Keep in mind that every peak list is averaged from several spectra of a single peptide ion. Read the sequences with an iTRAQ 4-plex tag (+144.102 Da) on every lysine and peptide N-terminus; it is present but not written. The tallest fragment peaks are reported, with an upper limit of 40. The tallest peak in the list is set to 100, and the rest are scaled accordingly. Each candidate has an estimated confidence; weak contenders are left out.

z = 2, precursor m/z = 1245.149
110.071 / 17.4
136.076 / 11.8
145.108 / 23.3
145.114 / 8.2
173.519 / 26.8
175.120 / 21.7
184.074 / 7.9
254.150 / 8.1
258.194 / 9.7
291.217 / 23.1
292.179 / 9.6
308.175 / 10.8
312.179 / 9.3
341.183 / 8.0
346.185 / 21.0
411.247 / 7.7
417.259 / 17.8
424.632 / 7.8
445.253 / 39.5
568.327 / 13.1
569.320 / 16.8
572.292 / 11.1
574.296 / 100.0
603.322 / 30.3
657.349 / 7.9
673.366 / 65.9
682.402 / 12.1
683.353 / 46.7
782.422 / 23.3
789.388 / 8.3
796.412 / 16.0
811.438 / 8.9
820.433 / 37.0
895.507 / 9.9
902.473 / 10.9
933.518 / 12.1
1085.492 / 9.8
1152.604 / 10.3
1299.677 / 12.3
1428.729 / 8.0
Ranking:
#1 SNVEVFLQEFNNLEISAVHR (99%)
Mods: only the fixed ones
Chemical formula: C108[13C]3H173N30[15N]O34
Calculated monoisotopic mass: 2488.2832 Da
Bonds covered: 14 of 19
Protein: Thioredoxin reductase (TRXR, P61076)
Location: 496-515
Residues whose order the peaks leave open: S1-N2, F10-L13, S16-A17
Labelled peaks: b4 = 574.296 | b5 = 673.366 | b3 = 445.253 | b6 = 820.433 | tag ion = 145.108 | y1 = 175.120 | b2 = 346.185 | a3 = 417.259 | imm H = 110.071 | y5 = 569.320 | y11 = 1299.677 | y6 = 682.402 | b7 = 933.518 | AVH internal = 308.175 | y2 = 312.179 | y7 = 811.438 | y12 = 1428.729 | y3 = 411.247

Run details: This one is from Plasmodium falciparum. Fragmentation technique: HCD.